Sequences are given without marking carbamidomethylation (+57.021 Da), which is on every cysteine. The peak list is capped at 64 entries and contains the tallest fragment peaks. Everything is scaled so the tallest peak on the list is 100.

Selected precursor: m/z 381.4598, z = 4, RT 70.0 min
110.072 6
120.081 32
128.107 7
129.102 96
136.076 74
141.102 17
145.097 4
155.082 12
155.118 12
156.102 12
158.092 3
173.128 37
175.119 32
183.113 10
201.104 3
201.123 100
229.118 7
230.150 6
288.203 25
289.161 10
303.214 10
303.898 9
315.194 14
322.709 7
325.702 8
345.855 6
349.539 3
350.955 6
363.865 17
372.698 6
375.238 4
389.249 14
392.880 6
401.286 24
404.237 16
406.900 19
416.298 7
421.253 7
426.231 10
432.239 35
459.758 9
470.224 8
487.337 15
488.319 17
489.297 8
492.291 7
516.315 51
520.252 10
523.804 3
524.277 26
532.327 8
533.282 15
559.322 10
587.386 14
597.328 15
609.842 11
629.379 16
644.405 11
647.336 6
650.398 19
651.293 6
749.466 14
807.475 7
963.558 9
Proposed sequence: DITKEEYKDILR
Estimated confidence: likely
Alternative assignments: EVTKEEYKDILR (unlikely)
The evidence is split between these peptides.
Measured neutral mass: 1521.810 Da
Peak assignments for the first candidate:
immonium Y	136.076
y1-17	158.092
y1	175.119
a2	201.123
b2	229.118
TK internal	230.150
y2	288.203
y5^2	322.709
y3	401.286
y6^2	404.237
y10^3	432.239
y7-18^2	459.758
y4	516.315
y8-18^2	524.277
y8^2	533.282
y9^2	597.328
y5	644.405
y6	807.475

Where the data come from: The biological source of the sample is Homo sapiens. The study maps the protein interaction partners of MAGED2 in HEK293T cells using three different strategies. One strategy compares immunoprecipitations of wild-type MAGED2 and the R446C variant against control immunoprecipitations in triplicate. The sample: strain: HEK293T; material: cells. Proteins were subjected to digestion with trypsin. Dissociation method: HCD.